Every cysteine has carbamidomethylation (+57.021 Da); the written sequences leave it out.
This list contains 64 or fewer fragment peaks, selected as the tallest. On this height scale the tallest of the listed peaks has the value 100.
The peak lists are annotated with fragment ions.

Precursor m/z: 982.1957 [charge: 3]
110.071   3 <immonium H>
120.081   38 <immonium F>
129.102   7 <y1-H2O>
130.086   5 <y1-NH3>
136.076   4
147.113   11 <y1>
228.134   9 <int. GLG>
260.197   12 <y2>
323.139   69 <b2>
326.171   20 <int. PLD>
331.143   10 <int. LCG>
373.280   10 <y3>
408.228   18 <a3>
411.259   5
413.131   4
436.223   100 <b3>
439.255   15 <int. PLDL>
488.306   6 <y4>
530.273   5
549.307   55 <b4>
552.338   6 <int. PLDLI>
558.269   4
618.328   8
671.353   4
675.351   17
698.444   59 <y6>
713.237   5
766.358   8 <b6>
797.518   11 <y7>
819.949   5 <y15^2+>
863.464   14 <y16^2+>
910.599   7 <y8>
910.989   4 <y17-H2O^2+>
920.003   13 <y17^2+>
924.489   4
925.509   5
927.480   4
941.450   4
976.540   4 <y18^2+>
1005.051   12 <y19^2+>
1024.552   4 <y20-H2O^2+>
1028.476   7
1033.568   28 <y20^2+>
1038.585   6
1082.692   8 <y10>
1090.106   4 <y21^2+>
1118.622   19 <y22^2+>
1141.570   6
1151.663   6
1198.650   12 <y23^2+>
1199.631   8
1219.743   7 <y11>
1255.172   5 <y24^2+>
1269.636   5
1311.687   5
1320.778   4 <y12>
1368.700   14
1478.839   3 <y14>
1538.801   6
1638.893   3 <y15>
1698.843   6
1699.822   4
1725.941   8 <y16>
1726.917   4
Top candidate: [+27.9949]-FFLLCGLGGIISCGTTHTALVPLDLIK, probable
Modifications: formylation on the N-terminus | Precursor mass error: +1.7 ppm | Matched intensity: 81% | Protein match: Solute carrier family 25 member 3 (Slc25a3, G5E902)

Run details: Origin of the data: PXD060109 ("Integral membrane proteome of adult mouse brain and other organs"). The sample material stems from Mus musculus. Sample conditions: genotype: wild type; material: skeletal muscle; extract: integral membrane fraction (carbonate-extracted); time: adult. enzyme=trypsin.